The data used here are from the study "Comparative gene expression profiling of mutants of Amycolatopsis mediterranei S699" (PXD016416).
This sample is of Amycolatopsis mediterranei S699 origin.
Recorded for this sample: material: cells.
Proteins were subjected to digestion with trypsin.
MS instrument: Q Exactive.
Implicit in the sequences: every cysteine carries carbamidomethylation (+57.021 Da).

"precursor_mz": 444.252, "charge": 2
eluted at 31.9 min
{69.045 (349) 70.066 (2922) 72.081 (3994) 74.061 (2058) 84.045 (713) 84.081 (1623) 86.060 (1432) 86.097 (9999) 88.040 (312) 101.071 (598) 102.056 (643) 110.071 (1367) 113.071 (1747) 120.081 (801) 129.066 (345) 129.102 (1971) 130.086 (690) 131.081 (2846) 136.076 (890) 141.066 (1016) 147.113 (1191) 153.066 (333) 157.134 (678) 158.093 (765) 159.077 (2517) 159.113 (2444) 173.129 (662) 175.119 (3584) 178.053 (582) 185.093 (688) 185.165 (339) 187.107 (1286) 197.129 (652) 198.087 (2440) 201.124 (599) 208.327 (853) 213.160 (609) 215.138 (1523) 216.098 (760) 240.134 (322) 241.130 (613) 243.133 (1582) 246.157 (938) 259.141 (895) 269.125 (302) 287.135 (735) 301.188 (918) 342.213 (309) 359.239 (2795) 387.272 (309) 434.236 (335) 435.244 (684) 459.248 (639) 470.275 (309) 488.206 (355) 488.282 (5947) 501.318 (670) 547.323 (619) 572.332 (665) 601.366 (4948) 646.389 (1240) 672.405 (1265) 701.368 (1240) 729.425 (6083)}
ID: GTGALELAR 99%
Modified residues: none; Calculated monoisotopic mass: 886.4872 Da; Explained intensity: 61%; Bond coverage: 7 of 8; Protein: Oxidoreductase domain-containing protein (RAM_29970, A0A9R0UAY9); Residues: 300-308; Taxon: Amycolatopsis mediterranei; Order taken from the database: G1-T2
Explained peaks: 175.12: y(1) +R, 246.16: y(2) +A, 359.24: y(3) +L, 488.28: y(4) +E, 601.37: y(5) +L, 301.19: y(5)(2+), 672.41: y(6) +A, 729.43: y(7) +G, 159.08: b(2) +GT, 216.10: b(3) +G, 287.14: b(4) +A, 158.09: y(1)-17, 342.21: y(3)-17, 470.28: y(4)-18, 141.07: b(2)-18, 198.09: b(3)-18, 269.13: b(4)-18, 131.08: a(2), 259.14: a(4), 435.24: prec-18(2+), 101.07: GA-28 internal, 129.07: GA internal, 215.14: LE-28 internal, 243.13: LE internal, 74.06: imm(T), 84.05: imm(E-18), 86.10: imm(L/I), 102.06: imm(E)